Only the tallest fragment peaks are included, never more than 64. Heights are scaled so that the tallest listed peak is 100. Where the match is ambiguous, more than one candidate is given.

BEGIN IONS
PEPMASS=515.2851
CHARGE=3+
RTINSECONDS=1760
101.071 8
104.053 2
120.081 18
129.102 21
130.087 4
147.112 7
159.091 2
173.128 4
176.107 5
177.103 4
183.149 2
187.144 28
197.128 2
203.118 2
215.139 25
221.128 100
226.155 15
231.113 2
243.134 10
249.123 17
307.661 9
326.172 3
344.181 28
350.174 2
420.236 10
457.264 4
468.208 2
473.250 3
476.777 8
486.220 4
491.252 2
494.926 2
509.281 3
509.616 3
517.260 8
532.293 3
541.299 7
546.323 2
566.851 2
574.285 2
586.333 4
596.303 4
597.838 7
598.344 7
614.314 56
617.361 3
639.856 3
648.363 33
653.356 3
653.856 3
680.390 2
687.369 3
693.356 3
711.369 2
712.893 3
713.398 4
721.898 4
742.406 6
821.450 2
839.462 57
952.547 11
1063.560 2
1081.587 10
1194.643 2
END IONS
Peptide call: TFTLELPKPPSGEK
Certainty: near certain
Calculated mass: 1542.8294 Da | Precursor error: +2.7 ppm | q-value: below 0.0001 | Protein: Uncharacterized protein (Amuc_0174, B2ULX4) | Location: 181-194 | Observed mass: 1542.833 Da | Order taken from the database: P10-E13
Peak labels: 147.112 [y1]; 517.260 [y5]; 614.314 [y6]; 307.661 [y6²⁺]; 742.406 [y7]; 839.462 [y8]; 420.236 [y8²⁺]; 952.547 [y9]; 476.777 [y9²⁺]; 1081.587 [y10]; 541.299 [y10²⁺]; 597.838 [y11²⁺]; 648.363 [y12²⁺]; 721.898 [y13²⁺]; 249.123 [b2]; 350.174 [b3]; 129.102 [y1-H2O]; 130.087 [y1-NH3]; 596.303 [y6-H2O]; 821.450 [y8-H2O]; 532.293 [y10-H2O²⁺]; 639.856 [y12-NH3²⁺]; 712.893 [y13-H2O²⁺]; 231.113 [b2-H2O]; 574.285 [b5-H2O]; 687.369 [b6-H2O]; 1194.643 [b11-NH3]; 221.128 [a2]; 509.281 [prec-H2O³⁺]; 187.144 [internal-TL-CO]; 197.128 [internal-TL-H2O]; 215.139 [internal-TL]; 226.155 [internal-PK]; 243.134 [internal-LE]; 326.172 [internal-TLE-H2O]; 344.181 [internal-TLE]; 457.264 [internal-TLEL]; 468.208 [internal-PPSGE]; 491.252 [internal-FTLE]; 120.081 [imm F]; 509.616 [prec-H2O³⁺ M+1]; 598.344 [y11²⁺ M+1]; 713.398 [y13-H2O²⁺ M+1]

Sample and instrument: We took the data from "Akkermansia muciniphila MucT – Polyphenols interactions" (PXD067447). The sample derives from Akkermansia muciniphila ATCC BAA-835. Sample details: strain: MucT (ATCC BAA-835); material: cells; medium: basal medium; treatment: vehicle control; time: 21 h. Protein cleavage by trypsin. The measurements used Orbitrap Exploris 480 as the mass spectrometer and HCD for fragmentation.